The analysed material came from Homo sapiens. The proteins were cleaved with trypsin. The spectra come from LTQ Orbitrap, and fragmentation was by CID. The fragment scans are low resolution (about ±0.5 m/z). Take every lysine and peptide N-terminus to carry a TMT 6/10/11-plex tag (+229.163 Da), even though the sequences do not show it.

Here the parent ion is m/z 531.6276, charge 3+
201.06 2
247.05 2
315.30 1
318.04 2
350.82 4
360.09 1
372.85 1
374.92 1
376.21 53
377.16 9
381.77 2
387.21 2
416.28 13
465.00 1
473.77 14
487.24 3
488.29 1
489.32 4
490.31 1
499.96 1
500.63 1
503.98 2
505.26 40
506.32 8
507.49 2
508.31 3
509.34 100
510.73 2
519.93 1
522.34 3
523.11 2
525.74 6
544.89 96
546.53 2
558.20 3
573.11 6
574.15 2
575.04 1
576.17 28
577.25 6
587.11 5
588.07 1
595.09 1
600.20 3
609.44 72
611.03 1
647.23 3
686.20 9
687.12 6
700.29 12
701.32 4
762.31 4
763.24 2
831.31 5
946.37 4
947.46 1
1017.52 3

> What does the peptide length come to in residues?
12 amino acid residues.

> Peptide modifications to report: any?
No, nothing to report.

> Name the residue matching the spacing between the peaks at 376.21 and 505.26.
The residue mass of glutamate (E) is 129.04, which matches the gap of 129.05.

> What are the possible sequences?
GGATALMDAAEK [almost certain, 99%]

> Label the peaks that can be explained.
b6^2 350.82, y1 376.21, y1 M+1 377.16, b7^2 416.28, b8^2 473.77, y2-H2O 487.24, y2-H2O M+1 488.29, y2 505.26, y2 M+1 506.32, b9^2 509.34, p-H2O^3 525.74, b10^2 544.89, y3-H2O 558.20, y3 576.17, y3 M+1 577.25, b5 587.11, b5 M+1 588.07, b11-H2O^2 600.20, b11^2 609.44, y4 647.23, b6 700.29, b6 M+1 701.32, y5 762.31, y5 M+1 763.24, b7 831.31, b8 946.37, b8 M+1 947.46, b9 1017.52

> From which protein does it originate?
2-5A-dependent ribonuclease (RNASEL, Q05823), residues 167 to 178.

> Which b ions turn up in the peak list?
b5, b6, b7, b8, b9, b10 and b11.